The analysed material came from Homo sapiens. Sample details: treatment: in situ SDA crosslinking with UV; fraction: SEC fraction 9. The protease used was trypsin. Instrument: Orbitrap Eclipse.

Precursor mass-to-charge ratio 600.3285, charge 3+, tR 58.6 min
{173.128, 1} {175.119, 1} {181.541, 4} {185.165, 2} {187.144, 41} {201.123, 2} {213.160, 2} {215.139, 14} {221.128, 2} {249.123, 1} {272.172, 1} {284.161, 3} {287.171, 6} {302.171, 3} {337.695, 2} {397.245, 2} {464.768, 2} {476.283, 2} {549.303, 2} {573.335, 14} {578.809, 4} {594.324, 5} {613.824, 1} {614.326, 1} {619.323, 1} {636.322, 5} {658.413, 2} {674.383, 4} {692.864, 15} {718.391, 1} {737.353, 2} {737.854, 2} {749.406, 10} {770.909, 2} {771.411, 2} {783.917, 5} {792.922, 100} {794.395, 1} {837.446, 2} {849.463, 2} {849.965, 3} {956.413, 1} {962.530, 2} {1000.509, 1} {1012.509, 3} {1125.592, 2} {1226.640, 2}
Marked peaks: y1 (175.119) | y4 (476.283) | y5 (573.335) | y5++ (287.171) | y6 (674.383) | y6++ (337.695) | y7 (837.446) | y8 (1000.509) | y9++ (578.809) | y10++ (636.322) | y11++ (692.864) | y12++ (749.406) | y13++ (792.922) | y14++ (849.463) | b2 (215.139) | b3 (302.171) | b8 (962.530) | b9 (1125.592) | b10 (1226.640) | b10++ (613.824) | y13-H2O++ (783.917) | b3-H2O (284.161) | b4-H2O (397.245) | a2 (187.144) | precursor-H2O+++ (594.324) | internal LS-CO (173.128) | internal LS (201.123) | b10++ isotope (614.326) | y14++ isotope (849.965)
Putative peptide: TLSILDRYYTPTISR
ID confidence: 0.99
Mods: none
Chemical formula: C81H131N21O25
Theoretical neutral mass: 1797.9625 Da
Precursor error: +0.7 ppm
Bond coverage: 12 of 14
Protein: Proteasome subunit beta type-2 (PSMB2, P49721)
Precursor neutral mass: 1797.964 Da
Peptide ends: one end was not made by the enzyme
Order not shown by the fragments: T12-S14